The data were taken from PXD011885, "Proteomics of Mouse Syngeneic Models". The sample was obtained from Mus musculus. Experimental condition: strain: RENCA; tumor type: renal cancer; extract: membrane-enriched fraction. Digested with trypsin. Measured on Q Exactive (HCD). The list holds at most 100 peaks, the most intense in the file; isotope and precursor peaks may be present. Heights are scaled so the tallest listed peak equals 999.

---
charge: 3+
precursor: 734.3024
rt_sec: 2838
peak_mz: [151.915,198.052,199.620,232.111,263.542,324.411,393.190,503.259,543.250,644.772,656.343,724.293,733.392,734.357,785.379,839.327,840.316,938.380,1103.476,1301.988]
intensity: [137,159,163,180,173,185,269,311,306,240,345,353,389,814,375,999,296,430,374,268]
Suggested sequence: REQELESC(+57.02)AC(+57.02)VDTDNSC(+57.02)K 90%
Mods: carbamidomethylation on C8, carbamidomethylation on C10 and carbamidomethylation on C17
Precursor error: +1.0 ppm
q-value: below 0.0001
Protein: Disintegrin and metalloproteinase domain-containing protein 17 (Adam17, Q9Z0F8)
Location: 584-601
Taxon: Mus musculus
Neutral mass: 2199.885 Da
Order not shown by the fragments: R1-E4, S7-A9, T13-K18
Marked peaks:
b6++: 393.190
b4: 543.250
b5: 656.343
y6: 724.293
b6: 785.379
y7: 839.327
y8: 938.380
b9: 1103.476